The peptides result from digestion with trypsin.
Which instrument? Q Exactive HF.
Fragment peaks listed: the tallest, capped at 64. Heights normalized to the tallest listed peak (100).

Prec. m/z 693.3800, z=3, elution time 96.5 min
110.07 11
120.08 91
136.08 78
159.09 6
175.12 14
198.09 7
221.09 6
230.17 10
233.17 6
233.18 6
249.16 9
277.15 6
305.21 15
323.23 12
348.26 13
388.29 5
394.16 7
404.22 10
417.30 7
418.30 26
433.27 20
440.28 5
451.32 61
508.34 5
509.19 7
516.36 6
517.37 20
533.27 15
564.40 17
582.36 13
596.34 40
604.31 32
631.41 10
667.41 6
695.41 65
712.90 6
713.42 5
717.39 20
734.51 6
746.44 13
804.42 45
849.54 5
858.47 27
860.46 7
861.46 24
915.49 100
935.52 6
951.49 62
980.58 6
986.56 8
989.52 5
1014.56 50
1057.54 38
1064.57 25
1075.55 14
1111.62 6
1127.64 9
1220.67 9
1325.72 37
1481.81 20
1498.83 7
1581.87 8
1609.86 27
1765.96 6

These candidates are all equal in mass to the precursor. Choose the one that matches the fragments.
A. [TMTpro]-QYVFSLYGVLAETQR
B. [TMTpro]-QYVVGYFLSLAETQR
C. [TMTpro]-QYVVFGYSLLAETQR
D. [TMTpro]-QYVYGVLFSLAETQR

D, i.e. [TMTpro]-QYVYGVLFSLAETQR. Matched ions (b and y): 8 for A, 11 for B, 8 for C and 16 for D.

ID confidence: confident, 99%
Explained peaks: b5 = 915.49, Imm-F = 120.08, Imm-Y = 136.08, b3 = 695.41, y8 = 951.49, b6 = 1014.56, y7 = 804.42, b2 = 596.34, y5 = 604.31, b4 = 858.47, y9 = 1064.57, b1 = 433.27, y6 = 717.39, whole tag = 305.21, y4 = 533.27, y1 = 175.12, y3 = 404.22, b7 = 1127.64, y11 = 1220.67, a6 = 986.56, a3 = 667.41, YG internal = 221.09